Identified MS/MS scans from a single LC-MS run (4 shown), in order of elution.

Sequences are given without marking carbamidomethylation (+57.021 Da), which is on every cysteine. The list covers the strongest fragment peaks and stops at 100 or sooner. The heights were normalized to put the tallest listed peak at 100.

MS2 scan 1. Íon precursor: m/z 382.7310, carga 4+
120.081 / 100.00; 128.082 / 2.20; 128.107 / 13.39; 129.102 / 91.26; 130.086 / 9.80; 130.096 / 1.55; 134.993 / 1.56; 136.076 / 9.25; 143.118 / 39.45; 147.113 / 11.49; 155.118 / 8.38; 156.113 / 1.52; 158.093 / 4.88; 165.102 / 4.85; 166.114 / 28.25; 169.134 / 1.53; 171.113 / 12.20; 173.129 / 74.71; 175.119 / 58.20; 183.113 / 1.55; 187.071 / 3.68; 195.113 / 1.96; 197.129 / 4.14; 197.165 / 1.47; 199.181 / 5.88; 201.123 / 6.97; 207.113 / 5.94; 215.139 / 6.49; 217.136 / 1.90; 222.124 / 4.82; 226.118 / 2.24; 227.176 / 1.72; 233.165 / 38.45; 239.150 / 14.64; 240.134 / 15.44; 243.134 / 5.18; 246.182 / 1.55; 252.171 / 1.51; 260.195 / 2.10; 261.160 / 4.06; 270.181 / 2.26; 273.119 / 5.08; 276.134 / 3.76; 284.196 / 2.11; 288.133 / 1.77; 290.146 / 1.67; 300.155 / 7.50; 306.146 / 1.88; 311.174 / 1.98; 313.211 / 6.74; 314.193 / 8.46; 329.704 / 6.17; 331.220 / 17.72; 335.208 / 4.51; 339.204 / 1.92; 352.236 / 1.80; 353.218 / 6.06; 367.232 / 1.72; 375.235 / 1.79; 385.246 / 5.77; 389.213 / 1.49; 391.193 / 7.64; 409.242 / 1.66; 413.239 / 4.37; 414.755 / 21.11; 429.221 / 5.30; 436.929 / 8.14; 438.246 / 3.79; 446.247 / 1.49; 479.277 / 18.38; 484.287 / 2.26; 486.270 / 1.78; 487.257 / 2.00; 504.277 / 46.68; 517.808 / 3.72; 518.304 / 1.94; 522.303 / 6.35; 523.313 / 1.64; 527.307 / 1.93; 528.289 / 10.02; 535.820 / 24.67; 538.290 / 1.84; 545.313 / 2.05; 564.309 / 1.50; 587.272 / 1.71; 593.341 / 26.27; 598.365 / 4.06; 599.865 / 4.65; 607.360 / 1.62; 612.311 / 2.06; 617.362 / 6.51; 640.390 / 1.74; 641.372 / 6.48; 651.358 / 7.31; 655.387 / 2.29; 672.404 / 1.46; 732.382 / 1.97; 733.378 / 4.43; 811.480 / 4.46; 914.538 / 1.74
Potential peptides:
1. TVQKLEGIIVDRR via the M+1 peak (99%)
Interpreted peaks:
* 158.093 = y1-NH3
* 166.114 = y2++
* 173.129 = a2
* 175.119 = y1
* 183.113 = b2-H2O
* 201.123 = b2
* 284.196 = GII internal
* 300.155 = LEG internal
* 311.174 = b3-H2O
* 313.211 = y2-H2O
* 314.193 = y2-NH3
* 329.704 = y5++
* 331.220 = y2
* 413.239 = LEGI internal
* 414.755 = y7++
* 429.221 = y3-NH3
* 446.247 = y3
* 479.277 = y8++
* 484.287 = IVDR internal
* 527.307 = y4-H2O
* 528.289 = y4-NH3
* 535.820 = y9++
* 545.313 = y4
* 599.865 = y10++
* 640.390 = y5-H2O
* 641.372 = y5-NH3
* 655.387 = y11-NH3++
* 811.480 = y7-NH3

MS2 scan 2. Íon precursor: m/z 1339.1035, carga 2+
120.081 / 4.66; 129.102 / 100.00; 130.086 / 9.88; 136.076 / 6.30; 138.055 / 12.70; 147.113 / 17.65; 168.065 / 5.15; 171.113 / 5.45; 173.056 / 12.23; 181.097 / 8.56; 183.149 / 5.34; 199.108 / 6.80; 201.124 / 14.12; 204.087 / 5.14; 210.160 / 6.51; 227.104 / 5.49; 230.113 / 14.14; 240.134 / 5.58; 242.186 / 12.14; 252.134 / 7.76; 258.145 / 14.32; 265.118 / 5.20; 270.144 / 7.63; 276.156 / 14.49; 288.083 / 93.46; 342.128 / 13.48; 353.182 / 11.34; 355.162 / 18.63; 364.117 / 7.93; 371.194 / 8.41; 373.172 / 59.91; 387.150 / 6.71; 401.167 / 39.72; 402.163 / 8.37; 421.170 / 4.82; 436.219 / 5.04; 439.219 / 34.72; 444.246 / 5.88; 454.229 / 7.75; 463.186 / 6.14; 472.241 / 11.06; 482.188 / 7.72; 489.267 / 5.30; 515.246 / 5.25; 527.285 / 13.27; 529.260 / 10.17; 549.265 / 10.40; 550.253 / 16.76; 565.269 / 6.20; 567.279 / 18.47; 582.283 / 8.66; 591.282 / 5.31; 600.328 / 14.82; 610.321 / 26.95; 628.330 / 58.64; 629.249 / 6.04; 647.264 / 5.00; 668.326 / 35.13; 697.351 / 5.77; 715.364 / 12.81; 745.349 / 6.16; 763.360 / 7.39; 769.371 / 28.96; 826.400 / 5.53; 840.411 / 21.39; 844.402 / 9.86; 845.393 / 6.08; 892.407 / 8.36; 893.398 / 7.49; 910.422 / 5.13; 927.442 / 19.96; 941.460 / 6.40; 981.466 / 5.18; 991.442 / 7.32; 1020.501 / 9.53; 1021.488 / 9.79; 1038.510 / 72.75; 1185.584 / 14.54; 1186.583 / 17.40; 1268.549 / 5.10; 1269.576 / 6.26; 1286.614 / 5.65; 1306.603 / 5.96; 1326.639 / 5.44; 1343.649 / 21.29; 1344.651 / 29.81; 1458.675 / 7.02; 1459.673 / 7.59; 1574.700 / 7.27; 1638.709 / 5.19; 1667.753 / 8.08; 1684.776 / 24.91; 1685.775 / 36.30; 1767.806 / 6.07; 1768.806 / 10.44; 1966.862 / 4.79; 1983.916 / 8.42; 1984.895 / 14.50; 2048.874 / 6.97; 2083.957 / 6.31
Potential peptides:
1. GDDIKVSEM(ox)PEDGTFPTATTQYEK via the M+2 peak (99%)
Interpreted peaks:
* 120.081 = immonium F
* 129.102 = y1-H2O
* 130.086 = y1-NH3
* 136.076 = immonium Y
* 147.113 = y1
* 171.113 = PT-CO internal
* 173.056 = b2
* 181.097 = PT-H2O internal
* 199.108 = PT internal
* 227.104 = PE internal
* 230.113 = TQ internal
* 242.186 = IK internal
* 252.134 = PTA-H2O internal
* 258.145 = y2-H2O
* 270.144 = PTA internal
* 276.156 = y2
* 288.083 = b3
* 342.128 = PED internal
* 364.117 = SEM(ox) internal
* 371.194 = PTAT internal
* 373.172 = a4
* 401.167 = b4
* 421.170 = QYE internal
* 439.219 = y3
* 444.246 = KVSE internal
* 463.186 = VSEM(ox) internal
* 472.241 = DDIK internal
* 529.260 = b5
* 549.265 = y4-H2O
* 550.253 = y4-NH3
* 567.279 = y4
* 610.321 = b6-H2O
* 628.330 = b6
* 647.264 = PEDGTF internal
* 668.326 = y5
* 697.351 = b7-H2O
* 715.364 = b7
* 769.371 = y6
* 826.400 = b8-H2O
* 840.411 = y7
* 844.402 = b8
* 927.442 = b9-CH4SO
* 941.460 = y8
* 991.442 = b9
* 1020.501 = y9-H2O
* 1021.488 = y9-NH3
* 1038.510 = y9
* 1185.584 = y10
* 1186.583 = y10 isotope
* 1343.649 = y12
* 1344.651 = y12 isotope
* 1458.675 = y13
* 1459.673 = y13 isotope
* 1667.753 = y15-NH3
* 1684.776 = y15
* 1685.775 = y15 isotope
* 1767.806 = y16-CH4SO
* 1768.806 = y16-CH4SO isotope

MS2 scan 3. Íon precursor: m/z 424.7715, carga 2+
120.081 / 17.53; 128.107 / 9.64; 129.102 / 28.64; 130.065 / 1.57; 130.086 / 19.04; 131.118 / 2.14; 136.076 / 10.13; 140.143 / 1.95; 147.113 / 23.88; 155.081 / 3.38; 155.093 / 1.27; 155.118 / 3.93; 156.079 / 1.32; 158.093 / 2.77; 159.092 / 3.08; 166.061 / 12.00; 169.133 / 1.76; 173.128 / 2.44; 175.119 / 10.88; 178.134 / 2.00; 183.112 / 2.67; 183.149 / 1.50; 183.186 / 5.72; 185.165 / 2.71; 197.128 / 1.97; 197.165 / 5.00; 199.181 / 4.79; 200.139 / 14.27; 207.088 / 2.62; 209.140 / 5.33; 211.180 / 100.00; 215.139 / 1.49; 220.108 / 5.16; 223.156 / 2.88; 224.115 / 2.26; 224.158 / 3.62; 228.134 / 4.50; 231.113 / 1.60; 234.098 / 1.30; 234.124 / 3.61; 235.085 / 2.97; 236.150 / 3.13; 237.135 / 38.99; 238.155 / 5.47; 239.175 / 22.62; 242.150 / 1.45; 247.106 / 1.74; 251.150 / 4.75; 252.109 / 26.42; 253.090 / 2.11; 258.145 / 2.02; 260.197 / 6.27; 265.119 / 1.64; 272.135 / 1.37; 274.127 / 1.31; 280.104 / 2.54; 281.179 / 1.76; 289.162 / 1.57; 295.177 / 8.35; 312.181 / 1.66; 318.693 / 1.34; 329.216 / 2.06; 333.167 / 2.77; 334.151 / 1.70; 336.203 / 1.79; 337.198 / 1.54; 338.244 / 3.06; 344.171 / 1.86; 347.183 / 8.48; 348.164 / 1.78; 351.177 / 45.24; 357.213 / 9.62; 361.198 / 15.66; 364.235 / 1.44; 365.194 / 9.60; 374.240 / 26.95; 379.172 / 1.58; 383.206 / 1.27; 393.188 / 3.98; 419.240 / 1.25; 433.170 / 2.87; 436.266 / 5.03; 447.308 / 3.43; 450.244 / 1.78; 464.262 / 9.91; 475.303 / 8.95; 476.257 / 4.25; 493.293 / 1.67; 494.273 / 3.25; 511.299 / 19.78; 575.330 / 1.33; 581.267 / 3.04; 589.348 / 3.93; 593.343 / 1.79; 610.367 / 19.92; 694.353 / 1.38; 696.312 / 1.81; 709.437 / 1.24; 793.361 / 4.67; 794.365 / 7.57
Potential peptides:
1. (+26)-LVVHNIK (85%)
Interpreted peaks:
* 129.102 = y1-H2O
* 130.086 = y1-NH3
* 147.113 = y1
* 211.180 = a2
* 238.155 = b4++
* 239.175 = b2
* 260.197 = y2
* 295.177 = b5++
* 336.203 = VVH internal
* 338.244 = b3
* 351.177 = VHN internal
* 357.213 = y3-NH3
* 365.194 = HNI internal
* 374.240 = y3
* 447.308 = a4
* 450.244 = VVHN internal
* 464.262 = VHNI internal
* 475.303 = b4
* 494.273 = y4-NH3
* 511.299 = y4
* 589.348 = b5
* 593.343 = y5-NH3
* 610.367 = y5
* 709.437 = y6

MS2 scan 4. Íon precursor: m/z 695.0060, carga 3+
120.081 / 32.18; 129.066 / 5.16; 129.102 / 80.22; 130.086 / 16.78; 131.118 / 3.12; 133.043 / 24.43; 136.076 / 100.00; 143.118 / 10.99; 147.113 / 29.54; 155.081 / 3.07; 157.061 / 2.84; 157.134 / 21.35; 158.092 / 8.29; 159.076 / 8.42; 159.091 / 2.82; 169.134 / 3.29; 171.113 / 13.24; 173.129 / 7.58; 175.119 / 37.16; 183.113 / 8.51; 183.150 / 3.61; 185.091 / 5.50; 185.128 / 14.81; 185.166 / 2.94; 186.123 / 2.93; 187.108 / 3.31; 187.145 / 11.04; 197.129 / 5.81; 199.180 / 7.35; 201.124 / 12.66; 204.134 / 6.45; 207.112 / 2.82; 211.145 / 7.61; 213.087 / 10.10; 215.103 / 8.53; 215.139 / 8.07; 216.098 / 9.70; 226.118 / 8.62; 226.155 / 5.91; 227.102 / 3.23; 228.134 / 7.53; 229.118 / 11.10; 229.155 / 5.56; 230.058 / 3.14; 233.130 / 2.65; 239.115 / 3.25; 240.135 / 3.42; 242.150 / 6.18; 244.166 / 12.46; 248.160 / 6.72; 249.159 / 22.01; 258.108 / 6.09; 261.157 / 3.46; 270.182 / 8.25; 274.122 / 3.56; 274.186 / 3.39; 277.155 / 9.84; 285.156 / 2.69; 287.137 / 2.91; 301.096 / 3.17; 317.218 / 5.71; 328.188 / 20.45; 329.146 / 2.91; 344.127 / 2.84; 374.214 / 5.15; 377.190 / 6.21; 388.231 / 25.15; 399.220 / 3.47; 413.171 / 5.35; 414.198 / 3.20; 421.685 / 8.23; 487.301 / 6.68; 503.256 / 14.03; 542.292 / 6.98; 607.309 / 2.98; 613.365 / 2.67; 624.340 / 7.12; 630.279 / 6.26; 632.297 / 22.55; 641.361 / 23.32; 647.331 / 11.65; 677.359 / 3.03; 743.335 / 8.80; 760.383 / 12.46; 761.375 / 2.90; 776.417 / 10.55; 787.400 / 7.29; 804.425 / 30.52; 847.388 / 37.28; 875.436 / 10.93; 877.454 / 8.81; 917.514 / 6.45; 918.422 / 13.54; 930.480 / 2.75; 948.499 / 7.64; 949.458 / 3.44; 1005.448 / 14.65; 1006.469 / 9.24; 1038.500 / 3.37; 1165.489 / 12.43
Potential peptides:
1. KNGIEVYICSASQEDNVR via the M+1 peak (99%)
Interpreted peaks:
* 133.043 = immonium C(cam)
* 136.076 = immonium Y
* 158.092 = y1-NH3
* 175.119 = y1
* 226.118 = b2-NH3
* 274.186 = y2
* 285.156 = NGI internal
* 287.137 = ASQ internal
* 329.146 = DNV internal
* 388.231 = y3
* 399.220 = GIEV internal
* 414.198 = NGIE internal
* 503.256 = y4
* 542.292 = b5
* 613.365 = a6
* 624.340 = b6-NH3
* 632.297 = y5
* 641.361 = b6
* 743.335 = y6-NH3
* 787.400 = b7-NH3
* 804.425 = b7
* 847.388 = y7
* 917.514 = b8
* 918.422 = y8
* 1005.448 = y9
* 1165.489 = y10

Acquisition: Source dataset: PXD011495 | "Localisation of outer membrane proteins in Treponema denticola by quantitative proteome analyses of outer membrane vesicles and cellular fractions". The sample material stems from Treponema denticola ATCC 35405. Sample details: strain: ATCC 35405. Peptides were generated by digestion with trypsin. Data acquired on Q Exactive.